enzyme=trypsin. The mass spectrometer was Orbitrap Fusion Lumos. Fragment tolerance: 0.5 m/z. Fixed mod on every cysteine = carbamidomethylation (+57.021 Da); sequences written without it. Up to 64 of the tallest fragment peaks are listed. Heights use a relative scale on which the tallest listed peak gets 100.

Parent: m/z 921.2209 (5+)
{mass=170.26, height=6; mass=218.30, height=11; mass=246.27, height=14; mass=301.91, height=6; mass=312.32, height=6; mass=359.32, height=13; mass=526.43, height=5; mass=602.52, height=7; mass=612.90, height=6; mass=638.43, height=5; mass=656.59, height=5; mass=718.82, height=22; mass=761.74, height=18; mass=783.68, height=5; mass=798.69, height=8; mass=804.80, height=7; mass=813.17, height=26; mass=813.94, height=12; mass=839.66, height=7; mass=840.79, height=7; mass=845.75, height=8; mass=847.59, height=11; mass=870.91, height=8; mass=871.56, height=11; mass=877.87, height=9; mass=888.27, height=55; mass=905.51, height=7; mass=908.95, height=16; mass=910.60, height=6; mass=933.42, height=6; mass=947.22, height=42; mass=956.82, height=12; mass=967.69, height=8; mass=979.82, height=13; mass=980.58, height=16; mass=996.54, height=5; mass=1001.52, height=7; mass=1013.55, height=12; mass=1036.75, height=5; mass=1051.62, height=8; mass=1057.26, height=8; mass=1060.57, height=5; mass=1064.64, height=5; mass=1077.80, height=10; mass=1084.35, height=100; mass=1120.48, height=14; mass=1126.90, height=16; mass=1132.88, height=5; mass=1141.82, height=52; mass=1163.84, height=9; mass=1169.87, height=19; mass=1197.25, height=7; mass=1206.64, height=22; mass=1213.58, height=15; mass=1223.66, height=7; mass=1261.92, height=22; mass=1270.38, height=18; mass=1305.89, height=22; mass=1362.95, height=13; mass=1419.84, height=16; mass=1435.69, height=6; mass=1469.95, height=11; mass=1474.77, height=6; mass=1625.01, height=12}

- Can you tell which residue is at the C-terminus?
  Arginine [R].

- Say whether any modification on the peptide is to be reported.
  No, none.

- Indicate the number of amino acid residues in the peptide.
  Its length is 39 residues.

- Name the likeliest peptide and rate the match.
  NMIENSMFEEEPDVVDLAKEPCLHPLEPDEAEYEPRSSR
Match confidence: 99%
Not ruled out: none

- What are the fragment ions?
  y15²⁺ = 888.27; y19²⁺ = 1141.82; y24³⁺ = 947.22; y12²⁺ = 718.82; y32³⁺ or y21-NH3²⁺ = 1261.92; y22²⁺ = 1305.89; y30³⁺ = 1169.87; y19³⁺ = 761.74; y21²⁺ = 1270.38; y24²⁺ = 1419.84; y29³⁺ = 1126.90; b2 = 246.27; y25³⁺ = 979.82; b3 = 359.32; y28²⁺ = 1625.01; y16²⁺ = 956.82; y22³⁺ = 870.91; y10 = 1223.66; y14²⁺ = 839.66; y12 = 1435.69

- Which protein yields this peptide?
  Leucyl-cystinyl aminopeptidase (LNPEP, A0ABM5FT74), residues 15 to 53.

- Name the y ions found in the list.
  y10, y12, y14, y15, y16, y19, y21, y22, y24, y25, y28, y29 and y30.

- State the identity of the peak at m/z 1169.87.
  The peak at m/z 1169.87 comes from y30³⁺, that is, the last 30 residues (EEPDVVDLAKEPCLHPLEPDEAEYEPRSSR), charge 3+.